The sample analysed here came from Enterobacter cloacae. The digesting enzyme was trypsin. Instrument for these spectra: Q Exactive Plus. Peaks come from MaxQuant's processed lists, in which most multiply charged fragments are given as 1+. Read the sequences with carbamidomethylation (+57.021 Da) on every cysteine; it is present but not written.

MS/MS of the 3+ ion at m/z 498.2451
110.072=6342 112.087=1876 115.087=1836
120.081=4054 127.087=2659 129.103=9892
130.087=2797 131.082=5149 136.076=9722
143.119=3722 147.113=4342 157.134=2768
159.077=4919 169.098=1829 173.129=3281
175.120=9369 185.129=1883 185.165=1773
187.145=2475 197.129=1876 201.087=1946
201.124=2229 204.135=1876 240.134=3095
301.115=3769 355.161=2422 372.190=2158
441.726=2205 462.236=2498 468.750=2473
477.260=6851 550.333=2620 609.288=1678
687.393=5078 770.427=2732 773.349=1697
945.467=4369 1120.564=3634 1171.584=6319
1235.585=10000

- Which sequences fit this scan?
  GTVDSAQM(+15.99)HYIVR (99%)

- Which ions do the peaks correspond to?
  175.120 → y1
550.333 → y4
687.393 → y5
1120.564 → y9
1235.585 → y10
159.077 → b2
770.427 → y6-CH4SO
945.467 → y7-NH3
1171.584 → y10-CH4SO
609.288 → y10-H2O++
240.134 → b3-H2O
355.161 → b4-H2O
131.082 → a2
173.129 → TV-CO internal
201.124 → TV internal
110.072 → imm H
112.087 → imm R-NH3
136.076 → imm Y

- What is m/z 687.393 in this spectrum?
  The signal at m/z 687.393 corresponds to y5, namely the last 5 residues (HYIVR), charge 1+.